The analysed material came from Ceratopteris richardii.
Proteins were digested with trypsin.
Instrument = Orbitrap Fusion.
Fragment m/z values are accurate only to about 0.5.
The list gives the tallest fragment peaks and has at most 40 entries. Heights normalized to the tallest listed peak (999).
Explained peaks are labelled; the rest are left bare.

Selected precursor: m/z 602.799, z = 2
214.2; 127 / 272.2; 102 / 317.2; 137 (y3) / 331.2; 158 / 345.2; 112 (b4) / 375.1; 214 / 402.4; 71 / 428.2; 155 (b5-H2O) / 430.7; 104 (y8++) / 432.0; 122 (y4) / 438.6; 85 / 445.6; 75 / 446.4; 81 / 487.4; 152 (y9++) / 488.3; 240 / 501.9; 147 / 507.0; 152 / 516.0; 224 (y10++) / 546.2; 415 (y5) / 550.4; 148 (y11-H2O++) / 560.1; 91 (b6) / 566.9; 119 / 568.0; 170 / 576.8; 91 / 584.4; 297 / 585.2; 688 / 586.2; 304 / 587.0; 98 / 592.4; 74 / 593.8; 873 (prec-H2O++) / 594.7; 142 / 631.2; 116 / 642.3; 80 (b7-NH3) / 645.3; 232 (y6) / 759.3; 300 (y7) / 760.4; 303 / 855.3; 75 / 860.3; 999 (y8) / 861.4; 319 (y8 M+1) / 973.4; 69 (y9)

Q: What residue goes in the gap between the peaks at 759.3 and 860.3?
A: The gap comes to 101.0. The residue that fits is threonine (T), residue mass 101.0.

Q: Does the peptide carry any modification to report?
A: Modifications to report: none.

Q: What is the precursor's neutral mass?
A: A neutral mass of 1203.583 Da follows from (m/z − 1.00728) × 2.

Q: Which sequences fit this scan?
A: SSGITNVNDAAR
How sure: 99%
Not ruled out: n/a

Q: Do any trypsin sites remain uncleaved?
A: None were missed.

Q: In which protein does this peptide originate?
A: Uncharacterized protein (KP509_07G085000, A0A8T2UIV7), residues 152 to 163.

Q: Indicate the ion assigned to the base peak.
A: Peak m/z 860.3 -> y8: the last 8 residues (TNVNDAAR), charge 1+.